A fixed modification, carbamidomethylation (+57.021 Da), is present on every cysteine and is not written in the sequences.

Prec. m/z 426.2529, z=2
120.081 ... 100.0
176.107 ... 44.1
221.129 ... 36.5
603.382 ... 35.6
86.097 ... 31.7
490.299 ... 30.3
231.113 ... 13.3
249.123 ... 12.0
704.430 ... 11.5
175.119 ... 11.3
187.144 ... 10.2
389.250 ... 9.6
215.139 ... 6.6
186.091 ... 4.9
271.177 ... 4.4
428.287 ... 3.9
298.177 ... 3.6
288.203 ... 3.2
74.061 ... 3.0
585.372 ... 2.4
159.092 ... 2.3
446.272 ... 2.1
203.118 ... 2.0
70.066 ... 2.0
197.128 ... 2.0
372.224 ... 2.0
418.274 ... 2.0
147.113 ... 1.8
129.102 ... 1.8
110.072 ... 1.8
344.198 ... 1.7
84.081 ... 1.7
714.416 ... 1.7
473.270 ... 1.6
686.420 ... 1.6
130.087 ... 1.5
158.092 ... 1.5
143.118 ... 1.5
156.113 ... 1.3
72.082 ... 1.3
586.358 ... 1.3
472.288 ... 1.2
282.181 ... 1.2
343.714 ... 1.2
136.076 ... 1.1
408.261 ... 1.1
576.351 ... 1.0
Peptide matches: {"FTLTTLR": "99%"}
Molecular formula: C39H66N10O11 | Precursor mass error: -0.0 ppm | Intensity explained: 80% | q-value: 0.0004 | Neutral mass: 850.491 Da | Stretches of unproven order: none
Assignments: 175.12 is y1 +R, 288.20 is y2 +L, 389.25 is y3 +T, 490.30 is y4 +T, 603.38 is y5 +L, 704.43 is y6 +T, 249.12 is b2 +FT, 158.09 is y1-NH3, 271.18 is y2-NH3, 372.22 is y3-NH3, 472.29 is y4-H2O, 473.27 is y4-NH3, 585.37 is y5-H2O, 586.36 is y5-NH3, 686.42 is y6-H2O, 343.71 is y6-H2O++, 231.11 is b2-H2O, 344.20 is b3-H2O, 221.13 is a2, 187.14 is TL-CO internal, 197.13 is TL-H2O internal, 215.14 is TL internal, 74.06 is imm. T, 86.10 is imm. L/I, 120.08 is imm. F

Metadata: The sample analysed here came from Dicentrarchus labrax. Experimental condition: material: liver; time: 85 days of feeding. The proteins were cleaved with trypsin. Measurements were performed with Q Exactive as the instrument.